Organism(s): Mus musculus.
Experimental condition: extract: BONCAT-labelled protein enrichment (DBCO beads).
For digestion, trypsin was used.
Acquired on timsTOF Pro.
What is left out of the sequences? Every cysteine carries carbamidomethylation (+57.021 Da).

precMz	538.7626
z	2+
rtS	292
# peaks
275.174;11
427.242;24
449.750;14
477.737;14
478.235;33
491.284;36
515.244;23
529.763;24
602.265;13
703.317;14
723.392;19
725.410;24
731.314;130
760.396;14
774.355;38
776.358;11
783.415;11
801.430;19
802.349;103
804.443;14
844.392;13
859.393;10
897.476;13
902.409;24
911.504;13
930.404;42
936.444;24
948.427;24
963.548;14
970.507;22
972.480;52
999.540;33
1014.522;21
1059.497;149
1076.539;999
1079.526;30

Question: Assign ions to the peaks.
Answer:
y2: 275.174
y7: 760.396
b4: 515.244
b5: 602.265
b6: 731.314
b7: 802.349
b8: 930.404
y8-H2O: 902.409
a6: 703.317
a7: 774.355
p-H2O(2+): 529.763

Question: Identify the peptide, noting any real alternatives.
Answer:
- RCPTSEAQK (99%)

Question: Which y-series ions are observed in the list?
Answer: y2 and y7.

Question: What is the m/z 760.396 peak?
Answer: The m/z 760.396 peak is y7, meaning the last 7 residues (PTSEAQK), charge 1+.

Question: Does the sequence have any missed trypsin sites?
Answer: The number of missed sites is 1: after R1.